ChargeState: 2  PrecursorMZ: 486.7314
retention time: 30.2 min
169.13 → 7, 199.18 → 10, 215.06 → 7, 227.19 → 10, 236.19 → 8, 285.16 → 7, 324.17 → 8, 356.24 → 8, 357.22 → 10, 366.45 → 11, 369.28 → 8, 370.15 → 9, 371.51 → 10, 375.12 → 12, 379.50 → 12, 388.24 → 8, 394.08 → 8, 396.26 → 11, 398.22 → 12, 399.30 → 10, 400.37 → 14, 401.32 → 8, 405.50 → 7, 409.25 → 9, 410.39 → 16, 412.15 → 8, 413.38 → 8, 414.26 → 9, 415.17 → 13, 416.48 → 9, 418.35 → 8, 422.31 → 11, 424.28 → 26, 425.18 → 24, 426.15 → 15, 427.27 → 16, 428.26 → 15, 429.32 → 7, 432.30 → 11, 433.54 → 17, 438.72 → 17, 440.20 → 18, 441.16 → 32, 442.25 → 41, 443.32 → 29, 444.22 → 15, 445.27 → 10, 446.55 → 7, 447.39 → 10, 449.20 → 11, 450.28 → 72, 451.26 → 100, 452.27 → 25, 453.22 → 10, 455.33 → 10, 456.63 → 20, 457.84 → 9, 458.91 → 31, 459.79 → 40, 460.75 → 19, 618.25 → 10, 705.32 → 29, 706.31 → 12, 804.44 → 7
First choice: APVSSLY[+79.9663]R - almost certain, 98%
Matched intensity: 23%
Bond coverage: 6 of 7
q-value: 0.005
Fragment assignments: 451.26 (y7^2), 442.25 (b5), 705.32 (y5), 424.28 (b5-H2O), 706.31 (y5+i), 618.25 (y4), 418.35 (y2), 804.44 (y6), 169.13 (b2)

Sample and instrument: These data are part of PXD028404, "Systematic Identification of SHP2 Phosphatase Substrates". Biological source: Homo sapiens. The sample: strain: HEK293 SHP2 knockout; material: cells; genotype: wild-type SHP2; treatment: EGF; extract: global, PT66 phosphotyrosine antibody and PolyMAC enrichment. The sample was digested using trypsin. Note that the data were acquired on LTQ Orbitrap Velos with CID fragmentation. Fragment masses are of low resolution, good to about 0.5 m/z.